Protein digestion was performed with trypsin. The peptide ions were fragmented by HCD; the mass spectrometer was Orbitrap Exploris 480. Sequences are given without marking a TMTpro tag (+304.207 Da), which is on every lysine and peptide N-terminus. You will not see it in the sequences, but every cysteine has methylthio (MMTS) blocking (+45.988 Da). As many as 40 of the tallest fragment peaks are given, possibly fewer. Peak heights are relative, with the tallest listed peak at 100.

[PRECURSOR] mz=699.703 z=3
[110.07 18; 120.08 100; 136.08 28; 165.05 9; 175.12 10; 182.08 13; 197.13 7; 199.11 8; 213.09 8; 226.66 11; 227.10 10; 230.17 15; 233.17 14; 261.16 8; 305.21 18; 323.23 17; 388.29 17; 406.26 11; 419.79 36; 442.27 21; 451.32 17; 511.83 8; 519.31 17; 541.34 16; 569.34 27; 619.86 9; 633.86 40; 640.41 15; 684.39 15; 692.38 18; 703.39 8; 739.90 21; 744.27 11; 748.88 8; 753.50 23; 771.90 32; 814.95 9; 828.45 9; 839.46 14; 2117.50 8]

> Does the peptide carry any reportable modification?
Yes. To report: oxidation on M8.

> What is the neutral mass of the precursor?
The m/z less the proton mass (1.00728), all multiplied by 3, is 2096.087 Da.

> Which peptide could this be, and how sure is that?
TKPSDEEM[+15.9949]LFIY
Est. probability: 99%
Other contenders: nothing close

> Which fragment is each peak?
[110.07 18 [none]; 120.08 100 [F immonium]; 136.08 28 [Y immonium]; 165.05 9 [none]; 175.12 10 [none]; 182.08 13 [y1]; 197.13 7 [none]; 199.11 8 [none]; 213.09 8 [none]; 226.66 11 [none]; 227.10 10 [none]; 230.17 15 [none]; 233.17 14 [LF-CO internal]; 261.16 8 [LF internal]; 305.21 18 [cleaved tag]; 323.23 17 [none]; 388.29 17 [none]; 406.26 11 [b1]; 419.79 36 [b2++]; 442.27 21 [none]; 451.32 17 [none]; 511.83 8 [b4++]; 519.31 17 [none]; 541.34 16 [none]; 569.34 27 [b5++]; 619.86 9 [none]; 633.86 40 [b6++]; 640.41 15 [none]; 684.39 15 [none]; 692.38 18 [none]; 703.39 8 [none]; 739.90 21 [none]; 744.27 11 [none]; 748.88 8 [none]; 753.50 23 [none]; 771.90 32 [b8++]; 814.95 9 [none]; 828.45 9 [b9++]; 839.46 14 [none]; 2117.50 8 [none]]

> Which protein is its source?
Acyl-CoA-binding protein (DBI, P07108), residues 18 to 29.